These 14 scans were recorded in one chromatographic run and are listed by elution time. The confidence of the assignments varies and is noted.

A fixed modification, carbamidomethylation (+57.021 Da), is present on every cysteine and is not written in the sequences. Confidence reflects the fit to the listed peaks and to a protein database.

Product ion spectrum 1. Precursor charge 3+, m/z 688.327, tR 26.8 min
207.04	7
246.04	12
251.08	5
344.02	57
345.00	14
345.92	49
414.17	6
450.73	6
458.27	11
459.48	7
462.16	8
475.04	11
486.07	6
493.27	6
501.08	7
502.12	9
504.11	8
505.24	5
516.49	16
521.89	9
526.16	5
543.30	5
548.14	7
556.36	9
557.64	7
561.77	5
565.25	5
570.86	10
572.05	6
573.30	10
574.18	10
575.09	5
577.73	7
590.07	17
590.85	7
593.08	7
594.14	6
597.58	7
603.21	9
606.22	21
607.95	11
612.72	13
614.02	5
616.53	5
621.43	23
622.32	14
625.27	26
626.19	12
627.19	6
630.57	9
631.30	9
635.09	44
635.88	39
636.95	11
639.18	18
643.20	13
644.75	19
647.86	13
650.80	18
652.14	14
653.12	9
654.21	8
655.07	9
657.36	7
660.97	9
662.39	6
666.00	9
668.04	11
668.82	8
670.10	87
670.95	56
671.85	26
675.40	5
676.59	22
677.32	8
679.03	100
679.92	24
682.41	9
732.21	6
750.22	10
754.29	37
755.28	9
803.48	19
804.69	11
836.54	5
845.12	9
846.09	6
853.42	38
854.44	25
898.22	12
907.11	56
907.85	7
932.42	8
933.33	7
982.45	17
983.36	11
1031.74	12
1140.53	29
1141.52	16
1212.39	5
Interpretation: IHSQIHEASQEDDDTPLK
Conf.: 99%
Matched intensity: 10%
Annotation: 458.27 y4; 573.30 y5 +D; 932.42 y8 +EDD; 907.11 y16++; 650.80 y17+++ +H; 251.08 b2 +IH; 502.12 b9++; 556.36 y5-NH3; 803.48 y7 or b14++; 682.41 p-H2O+++

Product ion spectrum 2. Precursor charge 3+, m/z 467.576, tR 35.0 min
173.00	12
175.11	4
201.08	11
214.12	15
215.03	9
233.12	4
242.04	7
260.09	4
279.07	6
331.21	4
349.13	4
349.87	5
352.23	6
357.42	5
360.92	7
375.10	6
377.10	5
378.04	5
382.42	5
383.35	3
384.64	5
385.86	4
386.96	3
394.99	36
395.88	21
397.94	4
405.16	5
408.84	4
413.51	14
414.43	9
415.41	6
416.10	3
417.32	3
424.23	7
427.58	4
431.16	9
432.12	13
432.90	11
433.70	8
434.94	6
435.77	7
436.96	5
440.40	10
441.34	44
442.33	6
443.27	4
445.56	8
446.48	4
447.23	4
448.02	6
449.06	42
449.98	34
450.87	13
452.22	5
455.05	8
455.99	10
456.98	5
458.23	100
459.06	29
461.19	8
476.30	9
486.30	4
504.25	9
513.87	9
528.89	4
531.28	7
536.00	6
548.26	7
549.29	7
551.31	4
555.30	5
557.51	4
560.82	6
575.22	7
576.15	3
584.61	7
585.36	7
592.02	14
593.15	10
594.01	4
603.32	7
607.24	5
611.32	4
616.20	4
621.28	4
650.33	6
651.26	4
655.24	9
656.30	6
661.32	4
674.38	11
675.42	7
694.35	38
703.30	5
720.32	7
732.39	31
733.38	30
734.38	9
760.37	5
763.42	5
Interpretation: RDAELLGAAEAER
Conf.: 90%
Matched intensity: 10%
Annotation: 175.11 y1 +R; 375.10 y3 +AE; 504.25 y4 +E; 575.22 y5 +A; 703.30 y7 +GA; 585.36 b5; 449.06 b9++; 513.87 b10++ +E; 440.40 b9-H2O++; 576.15 y5 13C

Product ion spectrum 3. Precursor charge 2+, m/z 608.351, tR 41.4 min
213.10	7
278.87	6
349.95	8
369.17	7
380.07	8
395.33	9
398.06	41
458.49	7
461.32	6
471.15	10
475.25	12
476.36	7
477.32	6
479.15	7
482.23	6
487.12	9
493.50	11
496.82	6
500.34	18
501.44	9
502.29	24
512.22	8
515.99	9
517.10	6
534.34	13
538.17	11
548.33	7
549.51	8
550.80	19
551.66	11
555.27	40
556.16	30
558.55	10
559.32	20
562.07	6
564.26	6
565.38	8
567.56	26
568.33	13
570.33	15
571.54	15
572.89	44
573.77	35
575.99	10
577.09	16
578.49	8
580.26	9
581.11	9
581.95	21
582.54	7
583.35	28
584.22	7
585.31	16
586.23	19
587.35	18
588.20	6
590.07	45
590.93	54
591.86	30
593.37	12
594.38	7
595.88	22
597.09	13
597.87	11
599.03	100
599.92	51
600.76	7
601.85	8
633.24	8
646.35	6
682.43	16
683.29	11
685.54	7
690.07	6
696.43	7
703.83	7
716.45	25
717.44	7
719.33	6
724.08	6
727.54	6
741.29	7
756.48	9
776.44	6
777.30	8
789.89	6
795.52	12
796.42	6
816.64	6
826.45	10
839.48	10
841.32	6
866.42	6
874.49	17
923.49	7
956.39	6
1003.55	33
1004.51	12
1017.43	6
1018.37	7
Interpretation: VIESAIQQSLK
Conf.: 98%
Matched intensity: 20%
Annotation: 475.25 y4; 716.45 y6 +IQ; 874.49 y8 +SA; 1003.55 y9 +E; 502.29 y9++; 213.10 b2 +VI; 500.34 b5 +ESA; 741.29 b7 +IQ; 956.39 b9 +QS; 482.23 b5-H2O; 585.31 y5-H2O or a6; 599.03 p-H2O++; 717.44 y6 13C; 1004.51 y9 13C

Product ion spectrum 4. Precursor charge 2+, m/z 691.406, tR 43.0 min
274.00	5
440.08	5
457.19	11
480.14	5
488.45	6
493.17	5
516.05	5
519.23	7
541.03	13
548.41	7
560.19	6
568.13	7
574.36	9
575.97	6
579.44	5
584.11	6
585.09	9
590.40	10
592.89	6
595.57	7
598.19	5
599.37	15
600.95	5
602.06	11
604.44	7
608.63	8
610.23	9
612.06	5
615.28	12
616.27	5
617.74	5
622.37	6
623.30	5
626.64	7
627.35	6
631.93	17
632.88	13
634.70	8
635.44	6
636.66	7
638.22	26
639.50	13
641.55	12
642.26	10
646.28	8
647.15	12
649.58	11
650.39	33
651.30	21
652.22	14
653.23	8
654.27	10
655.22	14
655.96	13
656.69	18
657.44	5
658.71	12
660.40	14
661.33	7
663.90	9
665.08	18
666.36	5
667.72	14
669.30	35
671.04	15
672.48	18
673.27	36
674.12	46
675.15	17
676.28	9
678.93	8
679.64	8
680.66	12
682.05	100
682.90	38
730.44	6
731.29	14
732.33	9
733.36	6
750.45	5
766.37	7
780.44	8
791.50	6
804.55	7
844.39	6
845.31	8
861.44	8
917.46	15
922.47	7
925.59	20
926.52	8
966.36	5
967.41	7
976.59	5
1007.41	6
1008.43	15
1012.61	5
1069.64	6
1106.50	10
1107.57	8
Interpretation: IAQGSPPLVVSSVK
Conf.: 95%
Matched intensity: 17%
Annotation: 519.23 y5; 731.29 y7 +LV; 925.59 y9 +PP; 1012.61 y10 +S; 1069.64 y11 +G; 599.37 y12++ +Q; 457.19 b5; 440.08 b5-NH3; 682.05 p-H2O++; 926.52 y9 13C

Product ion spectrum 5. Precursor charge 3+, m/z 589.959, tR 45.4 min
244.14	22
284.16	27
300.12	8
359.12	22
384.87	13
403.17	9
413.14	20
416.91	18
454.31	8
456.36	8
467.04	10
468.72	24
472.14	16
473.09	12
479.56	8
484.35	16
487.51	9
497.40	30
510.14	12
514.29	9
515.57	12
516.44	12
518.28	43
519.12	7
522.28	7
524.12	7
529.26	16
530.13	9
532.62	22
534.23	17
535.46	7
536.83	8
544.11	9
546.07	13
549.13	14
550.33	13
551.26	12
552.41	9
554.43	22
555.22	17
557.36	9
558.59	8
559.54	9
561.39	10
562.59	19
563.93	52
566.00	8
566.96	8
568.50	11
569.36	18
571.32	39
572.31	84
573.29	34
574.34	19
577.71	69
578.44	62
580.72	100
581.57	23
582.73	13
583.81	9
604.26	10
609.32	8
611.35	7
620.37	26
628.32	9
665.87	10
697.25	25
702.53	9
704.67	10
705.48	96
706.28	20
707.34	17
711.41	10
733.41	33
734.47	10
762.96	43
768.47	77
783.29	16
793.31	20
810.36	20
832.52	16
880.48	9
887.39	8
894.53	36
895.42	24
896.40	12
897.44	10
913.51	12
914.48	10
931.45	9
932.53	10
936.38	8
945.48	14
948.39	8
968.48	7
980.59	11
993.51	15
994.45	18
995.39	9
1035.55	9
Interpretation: HAGEGQGGEIVFGGIDPK
Conf.: 99%
Matched intensity: 22%
Annotation: 244.14 y2 +PK; 359.12 y3 +D; 472.14 y4 +I; 529.26 y5 +G; 733.41 y7 +FG; 832.52 y8 +V; 945.48 y9 +I; 936.38 b10; 468.72 b10++; 1035.55 b11 +V; 518.28 b11++; 705.48 b15++; 762.96 b16++ +D; 454.31 y4-H2O; 611.35 b13-H2O++; 609.32 a7; 620.37 b13++ or b7-NH3; 734.47 y7 13C

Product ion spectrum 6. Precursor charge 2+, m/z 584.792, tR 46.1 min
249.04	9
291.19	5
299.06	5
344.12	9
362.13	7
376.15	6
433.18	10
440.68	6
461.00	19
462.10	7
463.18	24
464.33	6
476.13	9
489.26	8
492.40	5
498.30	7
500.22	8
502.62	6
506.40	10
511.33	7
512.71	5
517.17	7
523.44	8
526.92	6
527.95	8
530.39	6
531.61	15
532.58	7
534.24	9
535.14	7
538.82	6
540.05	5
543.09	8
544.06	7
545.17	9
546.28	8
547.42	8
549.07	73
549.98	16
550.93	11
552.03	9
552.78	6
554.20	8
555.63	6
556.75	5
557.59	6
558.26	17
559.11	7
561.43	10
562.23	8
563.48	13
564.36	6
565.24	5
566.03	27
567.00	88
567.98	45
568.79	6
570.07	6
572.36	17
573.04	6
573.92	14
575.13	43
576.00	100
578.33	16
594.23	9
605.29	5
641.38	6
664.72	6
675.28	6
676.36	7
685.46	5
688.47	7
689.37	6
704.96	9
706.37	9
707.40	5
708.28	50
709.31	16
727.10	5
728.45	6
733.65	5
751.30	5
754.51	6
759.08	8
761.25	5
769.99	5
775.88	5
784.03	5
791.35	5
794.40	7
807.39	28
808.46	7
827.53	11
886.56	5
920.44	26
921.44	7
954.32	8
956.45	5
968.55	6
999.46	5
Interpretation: FTLVNMSSNR
Conf.: 99%
Matched intensity: 29%
Annotation: 376.15 y3 +SNR; 463.18 y4 +S; 594.23 y5 +M; 708.28 y6 +N; 807.39 y7 +V; 920.44 y8 +L; 249.04 b2 +FT; 362.13 b3 +L; 706.37 b6 +VNM; 344.12 b3-H2O; 558.26 b5-NH3; 433.18 a4; 576.00 p-H2O++; 464.33 y4 13C; 559.11 b5-NH3 13C; 707.40 b6 13C; 709.31 y6 13C; 808.46 y7 13C; 921.44 y8 13C

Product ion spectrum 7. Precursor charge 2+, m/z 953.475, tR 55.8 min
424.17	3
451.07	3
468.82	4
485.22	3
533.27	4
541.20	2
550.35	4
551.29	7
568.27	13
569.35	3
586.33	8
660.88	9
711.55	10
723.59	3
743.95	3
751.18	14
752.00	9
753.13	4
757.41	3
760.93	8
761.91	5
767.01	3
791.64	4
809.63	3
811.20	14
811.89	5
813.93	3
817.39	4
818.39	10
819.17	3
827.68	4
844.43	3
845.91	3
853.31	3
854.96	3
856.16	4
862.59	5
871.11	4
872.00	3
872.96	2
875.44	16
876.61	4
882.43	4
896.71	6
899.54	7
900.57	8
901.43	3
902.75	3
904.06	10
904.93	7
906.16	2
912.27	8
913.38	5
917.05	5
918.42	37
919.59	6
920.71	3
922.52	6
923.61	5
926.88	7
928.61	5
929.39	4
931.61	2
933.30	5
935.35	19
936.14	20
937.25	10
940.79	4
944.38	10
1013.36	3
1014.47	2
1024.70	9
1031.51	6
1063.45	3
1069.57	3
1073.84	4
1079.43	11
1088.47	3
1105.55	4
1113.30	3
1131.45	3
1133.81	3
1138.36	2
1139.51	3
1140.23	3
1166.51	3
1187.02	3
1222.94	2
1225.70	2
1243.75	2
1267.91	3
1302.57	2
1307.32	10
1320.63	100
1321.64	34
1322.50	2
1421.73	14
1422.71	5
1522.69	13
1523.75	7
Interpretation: ANVVTTPGSGFGPGGEGFVR
Conf.: 90%
Matched intensity: 45%
Annotation: 818.39 y8; 875.44 y9 +G; 1079.43 y11 +GF; 1166.51 y12 +S; 1320.63 y14 +PG; 660.88 y14++; 1421.73 y15 +T; 711.55 y15++; 1522.69 y16 +T; 918.42 y19++ +NVV; 485.22 b5; 586.33 b6 +T; 1031.51 b11; 1088.47 b12 +G; 1302.57 y14-H2O; 568.27 b6-H2O; 944.38 p-H2O++; 876.61 y9 13C; 1321.64 y14 13C; 1422.71 y15 13C; 1523.75 y16 13C

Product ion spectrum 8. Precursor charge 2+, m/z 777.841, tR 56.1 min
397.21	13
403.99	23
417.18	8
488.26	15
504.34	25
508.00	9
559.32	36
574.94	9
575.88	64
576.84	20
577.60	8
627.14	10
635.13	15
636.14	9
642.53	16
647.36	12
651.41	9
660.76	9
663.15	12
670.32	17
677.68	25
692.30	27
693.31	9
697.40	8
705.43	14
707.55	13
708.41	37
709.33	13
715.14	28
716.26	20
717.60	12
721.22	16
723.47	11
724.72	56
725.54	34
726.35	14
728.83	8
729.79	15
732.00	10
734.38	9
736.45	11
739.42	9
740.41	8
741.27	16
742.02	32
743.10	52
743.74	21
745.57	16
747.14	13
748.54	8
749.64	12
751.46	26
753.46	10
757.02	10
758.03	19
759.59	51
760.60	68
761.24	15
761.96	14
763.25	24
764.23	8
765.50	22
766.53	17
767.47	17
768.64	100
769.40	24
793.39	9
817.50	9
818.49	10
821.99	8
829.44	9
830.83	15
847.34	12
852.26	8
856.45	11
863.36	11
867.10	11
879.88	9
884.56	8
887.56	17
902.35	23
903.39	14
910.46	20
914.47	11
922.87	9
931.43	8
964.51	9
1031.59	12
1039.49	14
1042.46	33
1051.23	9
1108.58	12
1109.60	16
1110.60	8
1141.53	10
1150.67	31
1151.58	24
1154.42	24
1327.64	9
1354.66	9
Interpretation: ISAEDEM(ox)AGMDLTR
Conf.: 75%
Other contenders: ISAEDEMAGM(ox)DLTR (25%)
Annotation (first sequence): 504.34 y4; 635.13 y5 +M; 692.30 y6 +G; 763.25 y7 +A; 910.46 y8 +M(ox); 1039.49 y9 +E; 1154.42 y10 +D; 1354.66 y12 +AE; 863.36 b8; 1051.23 b10 +GM; 627.14 b6-H2O; 902.35 b9-H2O; 488.26 a5; 768.64 p-H2O++; 693.31 y6 13C; 764.23 y7 13C; 903.39 b9-H2O 13C

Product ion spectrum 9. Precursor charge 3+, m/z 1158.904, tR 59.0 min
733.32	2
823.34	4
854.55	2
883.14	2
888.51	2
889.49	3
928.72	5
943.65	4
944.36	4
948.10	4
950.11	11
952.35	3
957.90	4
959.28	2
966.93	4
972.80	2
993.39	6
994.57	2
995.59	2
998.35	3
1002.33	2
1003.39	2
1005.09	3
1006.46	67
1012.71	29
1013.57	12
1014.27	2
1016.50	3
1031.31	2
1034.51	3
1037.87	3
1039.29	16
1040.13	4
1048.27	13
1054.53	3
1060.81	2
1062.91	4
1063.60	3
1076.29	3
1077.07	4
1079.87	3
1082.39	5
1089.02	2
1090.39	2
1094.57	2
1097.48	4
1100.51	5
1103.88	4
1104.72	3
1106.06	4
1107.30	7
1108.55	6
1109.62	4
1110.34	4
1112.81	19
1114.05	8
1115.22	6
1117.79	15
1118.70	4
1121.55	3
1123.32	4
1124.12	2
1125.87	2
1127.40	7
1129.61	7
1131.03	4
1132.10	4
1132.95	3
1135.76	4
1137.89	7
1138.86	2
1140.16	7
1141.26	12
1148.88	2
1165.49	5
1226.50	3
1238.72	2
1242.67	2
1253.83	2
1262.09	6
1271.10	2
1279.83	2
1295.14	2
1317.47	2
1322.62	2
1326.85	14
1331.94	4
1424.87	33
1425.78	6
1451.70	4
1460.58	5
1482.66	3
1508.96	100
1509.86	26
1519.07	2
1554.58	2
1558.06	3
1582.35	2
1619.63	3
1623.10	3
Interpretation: TEEVPAPVEAEVEAPAPVEVEATKEDAPAAAETK
Conf.: 90%
Matched intensity: 46%
Annotation: 1012.71 y20++; 1048.27 y21++ +A; 1112.81 y22++ +E; 1326.85 y26++; 1424.87 y28++ +PV; 950.11 y28+++; 1508.96 y30++ +PA; 1006.46 y30+++; 823.34 b8; 1451.70 b14; 1039.29 y31+++ or y21-H2O++

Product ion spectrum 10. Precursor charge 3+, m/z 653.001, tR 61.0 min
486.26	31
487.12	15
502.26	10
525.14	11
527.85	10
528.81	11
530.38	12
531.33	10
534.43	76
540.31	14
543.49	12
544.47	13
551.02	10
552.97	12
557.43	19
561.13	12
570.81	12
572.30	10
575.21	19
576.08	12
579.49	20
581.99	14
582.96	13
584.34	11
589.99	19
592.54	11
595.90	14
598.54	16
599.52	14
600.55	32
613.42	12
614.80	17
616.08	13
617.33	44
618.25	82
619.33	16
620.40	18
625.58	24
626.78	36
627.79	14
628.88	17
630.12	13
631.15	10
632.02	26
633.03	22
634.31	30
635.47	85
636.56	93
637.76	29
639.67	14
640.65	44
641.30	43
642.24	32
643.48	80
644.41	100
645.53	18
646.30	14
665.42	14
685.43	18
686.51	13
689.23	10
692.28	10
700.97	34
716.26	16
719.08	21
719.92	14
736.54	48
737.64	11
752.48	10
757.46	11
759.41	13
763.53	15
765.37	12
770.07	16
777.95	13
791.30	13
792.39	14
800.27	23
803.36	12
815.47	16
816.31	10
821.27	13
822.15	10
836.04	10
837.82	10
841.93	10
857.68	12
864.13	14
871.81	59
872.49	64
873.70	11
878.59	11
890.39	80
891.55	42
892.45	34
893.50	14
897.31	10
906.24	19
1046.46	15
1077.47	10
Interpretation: QFLGESEVPVADGAAPEIK
Conf.: 99%
Matched intensity: 19%
Annotation: 486.26 y4; 557.43 y5 +A; 685.43 y7 +GA; 800.27 y8 +D; 534.43 y11++ +PVA; 575.21 b5; 791.30 b7 +SE; 890.39 b8 +V; 579.49 b11++ +PVA; 665.42 b13++ +DG; 700.97 b14++ +A; 736.54 b15++ +A; 891.55 b8 13C

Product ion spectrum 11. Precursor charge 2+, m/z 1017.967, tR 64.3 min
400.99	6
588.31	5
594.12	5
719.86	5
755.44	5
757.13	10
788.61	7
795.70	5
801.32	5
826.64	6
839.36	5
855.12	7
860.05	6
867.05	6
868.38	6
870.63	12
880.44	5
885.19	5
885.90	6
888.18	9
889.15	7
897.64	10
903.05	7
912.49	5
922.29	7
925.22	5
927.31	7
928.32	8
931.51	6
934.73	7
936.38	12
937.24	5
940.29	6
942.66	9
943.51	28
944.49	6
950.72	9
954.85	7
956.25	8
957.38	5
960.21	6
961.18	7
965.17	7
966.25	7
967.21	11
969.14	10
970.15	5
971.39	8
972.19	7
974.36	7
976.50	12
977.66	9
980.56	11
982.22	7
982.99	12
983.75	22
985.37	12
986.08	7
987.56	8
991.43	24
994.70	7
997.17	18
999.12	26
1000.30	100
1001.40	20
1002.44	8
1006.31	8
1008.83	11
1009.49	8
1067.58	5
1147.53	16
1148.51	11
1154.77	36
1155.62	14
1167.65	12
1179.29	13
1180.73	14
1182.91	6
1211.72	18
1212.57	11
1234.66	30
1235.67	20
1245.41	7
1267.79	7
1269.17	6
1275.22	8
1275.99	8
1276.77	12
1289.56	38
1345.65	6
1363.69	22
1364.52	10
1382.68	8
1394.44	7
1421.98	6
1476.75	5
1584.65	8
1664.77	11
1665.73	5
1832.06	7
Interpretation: YMTYLESFGPEEHYLR
Conf.: 99%
Matched intensity: 29%
Annotation: 588.31 y4; 943.51 y7 +PEE; 1000.30 y8 +G; 1147.53 y9 +F; 1234.66 y10 +S; 1363.69 y11 +E; 1476.75 y12 +L; 936.38 y15++ +MTY; 801.32 b6; 1584.65 b13; 1345.65 y11-H2O; 1008.83 p-H2O++; 944.49 y7 13C; 1001.40 y8 13C; 1148.51 y9 13C; 1235.67 y10 13C; 1364.52 y11 13C

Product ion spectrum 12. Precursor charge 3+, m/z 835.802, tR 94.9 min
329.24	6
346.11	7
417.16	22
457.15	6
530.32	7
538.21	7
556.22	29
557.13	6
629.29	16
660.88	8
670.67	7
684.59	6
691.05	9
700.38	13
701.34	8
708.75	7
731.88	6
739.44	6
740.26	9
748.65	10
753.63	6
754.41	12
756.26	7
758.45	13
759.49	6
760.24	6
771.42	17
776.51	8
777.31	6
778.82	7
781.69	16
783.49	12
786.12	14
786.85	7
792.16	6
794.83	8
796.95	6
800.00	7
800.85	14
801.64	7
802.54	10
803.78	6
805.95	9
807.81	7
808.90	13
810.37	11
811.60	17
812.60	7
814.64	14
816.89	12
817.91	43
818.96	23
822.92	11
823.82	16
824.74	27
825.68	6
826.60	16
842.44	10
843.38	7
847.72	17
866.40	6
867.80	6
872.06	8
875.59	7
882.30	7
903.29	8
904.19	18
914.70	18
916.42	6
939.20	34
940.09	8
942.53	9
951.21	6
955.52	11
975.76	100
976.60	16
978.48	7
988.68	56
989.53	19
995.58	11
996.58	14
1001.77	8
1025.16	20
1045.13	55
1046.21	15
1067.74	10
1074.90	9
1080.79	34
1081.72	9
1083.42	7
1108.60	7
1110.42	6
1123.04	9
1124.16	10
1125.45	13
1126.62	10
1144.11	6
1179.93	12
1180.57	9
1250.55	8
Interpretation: AGASAVVPETLEPSLQLAAAVLAQAK
Conf.: 99%
Matched intensity: 42%
Annotation: 346.11 y3 +QAK; 417.16 y4 +A; 530.32 y5 +L; 629.29 y6 +V; 700.38 y7 +A; 771.42 y8 +A; 842.44 y9 +A; 955.52 y10 +L; 691.05 y14++; 975.76 y19++; 1025.16 y20++ +V; 1074.90 y21++ +V; 457.15 b6; 556.22 b7 +V; 996.58 b11; 1125.45 b12 +E; 903.29 b19++; 939.20 b20++ +A; 988.68 b21++ +V; 1045.13 b22++ +L; 1080.79 b23++ +A; 538.21 b7-H2O; 978.48 b11-H2O; 754.41 y8-NH3 or a9; 557.13 b7 13C; 843.38 y9 13C; 1126.62 b12 13C

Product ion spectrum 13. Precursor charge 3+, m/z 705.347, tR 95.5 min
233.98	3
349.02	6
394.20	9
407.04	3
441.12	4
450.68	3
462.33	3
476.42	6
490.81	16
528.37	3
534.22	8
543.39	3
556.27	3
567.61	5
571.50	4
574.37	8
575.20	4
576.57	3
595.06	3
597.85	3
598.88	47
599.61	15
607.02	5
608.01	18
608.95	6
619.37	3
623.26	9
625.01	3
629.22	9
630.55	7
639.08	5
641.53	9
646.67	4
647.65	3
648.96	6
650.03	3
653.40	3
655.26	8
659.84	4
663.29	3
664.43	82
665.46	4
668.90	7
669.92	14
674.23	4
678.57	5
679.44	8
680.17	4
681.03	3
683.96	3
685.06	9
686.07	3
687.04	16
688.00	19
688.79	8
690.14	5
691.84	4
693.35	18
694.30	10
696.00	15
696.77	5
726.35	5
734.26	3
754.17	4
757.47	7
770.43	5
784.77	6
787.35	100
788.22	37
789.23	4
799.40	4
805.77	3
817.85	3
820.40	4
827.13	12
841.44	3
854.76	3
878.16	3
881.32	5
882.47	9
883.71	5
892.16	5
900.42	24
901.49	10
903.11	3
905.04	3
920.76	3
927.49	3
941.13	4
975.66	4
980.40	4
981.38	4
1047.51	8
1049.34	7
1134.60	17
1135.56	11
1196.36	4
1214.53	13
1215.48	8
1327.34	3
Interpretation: CASAAICFVSFLPDILDSK
Conf.: 99%
Matched intensity: 52%
Annotation: 233.98 y2 +SK; 349.02 y3 +D; 462.33 y4 +L; 787.35 y7 +PDI; 394.20 y7++; 900.42 y8 +L; 1047.51 y9 +F; 1134.60 y10 +S; 574.37 b6; 734.26 b7 +C; 881.32 b8 +F; 980.40 b9 +V; 490.81 b9++; 534.22 b10++ +S; 1214.53 b11 +F; 608.01 b11++; 664.43 b12++ +L; 827.13 b15++ +PDI; 882.47 y8-H2O; 598.88 b11-H2O++; 788.22 y7 13C; 901.49 y8 13C; 1135.56 y10 13C; 1215.48 b11 13C

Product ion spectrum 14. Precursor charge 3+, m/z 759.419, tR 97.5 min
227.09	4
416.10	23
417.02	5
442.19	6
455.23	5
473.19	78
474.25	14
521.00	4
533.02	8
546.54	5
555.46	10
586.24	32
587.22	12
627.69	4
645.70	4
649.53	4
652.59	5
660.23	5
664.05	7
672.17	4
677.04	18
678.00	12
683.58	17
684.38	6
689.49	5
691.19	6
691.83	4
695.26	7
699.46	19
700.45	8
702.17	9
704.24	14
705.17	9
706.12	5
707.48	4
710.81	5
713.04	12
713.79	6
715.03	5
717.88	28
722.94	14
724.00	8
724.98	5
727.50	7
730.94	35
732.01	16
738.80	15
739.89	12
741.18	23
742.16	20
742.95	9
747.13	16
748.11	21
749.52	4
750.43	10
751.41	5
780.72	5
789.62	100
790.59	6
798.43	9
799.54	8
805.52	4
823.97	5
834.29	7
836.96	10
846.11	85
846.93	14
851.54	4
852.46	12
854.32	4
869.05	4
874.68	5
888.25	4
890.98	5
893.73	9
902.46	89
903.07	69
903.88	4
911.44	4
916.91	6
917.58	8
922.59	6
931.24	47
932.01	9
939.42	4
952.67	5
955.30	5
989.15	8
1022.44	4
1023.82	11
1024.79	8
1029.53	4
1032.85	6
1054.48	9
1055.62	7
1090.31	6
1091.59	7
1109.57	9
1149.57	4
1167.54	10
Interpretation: LVSYFELSDLPTLVLIGPDGK
Conf.: 99%
Matched intensity: 51%
Annotation: 416.10 y4; 473.19 y5 +G; 586.24 y6 +I; 699.46 y7 +L; 798.43 y8 +V; 1109.57 y11 +PTL; 555.46 y11++; 713.04 y14++ +SDL; 989.15 y18++; 852.46 b7; 939.42 b8 +S; 1054.48 b9 +D; 1167.54 b10 +L; 683.58 b12++ +PT; 789.62 b14++ +LV; 846.11 b15++ +L; 902.46 b16++ +I; 931.24 b17++ +G; 455.23 y5-H2O; 1149.57 b10-H2O; 730.94 b13-H2O++; 836.96 b15-H2O++; 417.02 y4 13C; 474.25 y5 13C; 587.22 y6 13C; 700.45 y7 13C; 1055.62 b9 13C

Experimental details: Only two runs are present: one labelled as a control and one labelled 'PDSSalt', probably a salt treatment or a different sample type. Enzyme used for proteolysis: trypsin. Precursors were fragmented using CID. Fragment masses are of low resolution, good to about 0.5 m/z.